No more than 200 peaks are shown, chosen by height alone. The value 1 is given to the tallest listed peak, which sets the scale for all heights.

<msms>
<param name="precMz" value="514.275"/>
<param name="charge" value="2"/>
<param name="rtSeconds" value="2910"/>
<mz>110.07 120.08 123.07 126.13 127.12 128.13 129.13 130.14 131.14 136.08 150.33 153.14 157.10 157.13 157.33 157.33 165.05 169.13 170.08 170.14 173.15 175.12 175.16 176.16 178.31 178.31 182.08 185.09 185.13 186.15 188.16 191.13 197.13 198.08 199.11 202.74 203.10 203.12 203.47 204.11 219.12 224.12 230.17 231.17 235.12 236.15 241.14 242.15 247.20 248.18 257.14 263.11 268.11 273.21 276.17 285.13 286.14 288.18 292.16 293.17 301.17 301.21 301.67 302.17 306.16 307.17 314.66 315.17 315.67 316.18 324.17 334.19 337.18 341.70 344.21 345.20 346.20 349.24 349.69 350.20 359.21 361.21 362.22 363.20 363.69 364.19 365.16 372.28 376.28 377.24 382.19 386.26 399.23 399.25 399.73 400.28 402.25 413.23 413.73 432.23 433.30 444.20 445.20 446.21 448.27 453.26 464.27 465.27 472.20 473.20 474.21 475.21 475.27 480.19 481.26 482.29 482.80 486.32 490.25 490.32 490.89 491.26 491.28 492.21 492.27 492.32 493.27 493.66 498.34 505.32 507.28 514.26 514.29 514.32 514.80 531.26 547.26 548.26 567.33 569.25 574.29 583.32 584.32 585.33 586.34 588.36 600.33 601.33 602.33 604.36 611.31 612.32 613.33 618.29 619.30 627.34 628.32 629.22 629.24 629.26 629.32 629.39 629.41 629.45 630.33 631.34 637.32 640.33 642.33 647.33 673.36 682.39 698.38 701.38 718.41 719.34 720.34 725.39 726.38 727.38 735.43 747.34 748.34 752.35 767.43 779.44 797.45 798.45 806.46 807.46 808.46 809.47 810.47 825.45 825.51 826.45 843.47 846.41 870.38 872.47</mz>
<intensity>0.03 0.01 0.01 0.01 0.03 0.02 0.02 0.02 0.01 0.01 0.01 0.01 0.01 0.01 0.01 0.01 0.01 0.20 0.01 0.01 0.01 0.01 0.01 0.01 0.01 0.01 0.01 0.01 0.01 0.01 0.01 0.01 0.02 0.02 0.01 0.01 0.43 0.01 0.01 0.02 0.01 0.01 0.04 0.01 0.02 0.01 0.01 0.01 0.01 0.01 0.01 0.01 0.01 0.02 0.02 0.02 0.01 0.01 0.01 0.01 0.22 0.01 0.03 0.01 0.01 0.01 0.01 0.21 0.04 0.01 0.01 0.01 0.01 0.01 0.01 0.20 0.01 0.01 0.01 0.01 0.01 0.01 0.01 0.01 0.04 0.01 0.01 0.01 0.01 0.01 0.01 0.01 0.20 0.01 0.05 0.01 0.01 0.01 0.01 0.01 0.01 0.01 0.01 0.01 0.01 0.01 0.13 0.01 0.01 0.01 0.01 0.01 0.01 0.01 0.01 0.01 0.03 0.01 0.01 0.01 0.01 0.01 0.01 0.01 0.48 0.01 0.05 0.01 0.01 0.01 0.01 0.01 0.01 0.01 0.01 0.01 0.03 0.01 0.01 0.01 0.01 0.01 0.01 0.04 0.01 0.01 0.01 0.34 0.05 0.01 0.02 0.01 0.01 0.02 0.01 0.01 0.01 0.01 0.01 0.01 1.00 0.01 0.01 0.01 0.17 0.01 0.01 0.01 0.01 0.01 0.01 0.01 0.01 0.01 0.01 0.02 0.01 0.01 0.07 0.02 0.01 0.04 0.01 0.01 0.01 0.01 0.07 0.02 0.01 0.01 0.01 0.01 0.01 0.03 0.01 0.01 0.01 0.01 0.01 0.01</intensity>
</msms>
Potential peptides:
1. [+229.1629]-DFHPVPS	95%
Mods: a TMT 6/10/11-plex tag on the N-terminus; Calculated mass: 1026.5337 Da; Bonds covered: 5 of 6; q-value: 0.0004; Measured neutral mass: 1026.535 Da; Specificity: one end was not made by the enzyme; Residues whose order the peaks leave open: P6-S7
Explained peaks:
203.10: y2
345.20: b1
492.27: b2
629.32: b3
726.38: b4
363.69: b4++
825.45: b5
413.23: b5++
185.09: y2-H2O
611.31: b3-H2O
464.27: a2
601.33: a3
698.38: a4
797.45: a5
169.13: internal PV-CO
197.13: internal PV
235.12: internal HP
257.14: internal FH-CO
285.13: internal FH
334.19: internal HPV
382.19: internal FHP
481.26: internal FHPV
110.07: immonium H
120.08: immonium F
230.17: tag ion
126.13: reporter ion
127.12: reporter ion
128.13: reporter ion
129.13: reporter ion
130.14: reporter ion
131.14: reporter ion
170.14: internal PV-CO 13C
204.11: y2 13C
231.17: tag ion 13C
286.14: internal FH 13C
346.20: b1 13C
364.19: b4++ 13C
413.73: b5++ 13C
465.27: a2 13C
493.27: b2 13C
602.33: a3 13C
612.32: b3-H2O 13C
727.38: b4 13C
798.45: a5 13C
826.45: b5 13C

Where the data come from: Biological source: Mus musculus. The sample: material: jejunal tissue. The protease used was trypsin. Instrument = Orbitrap Fusion Lumos; fragmentation = HCD.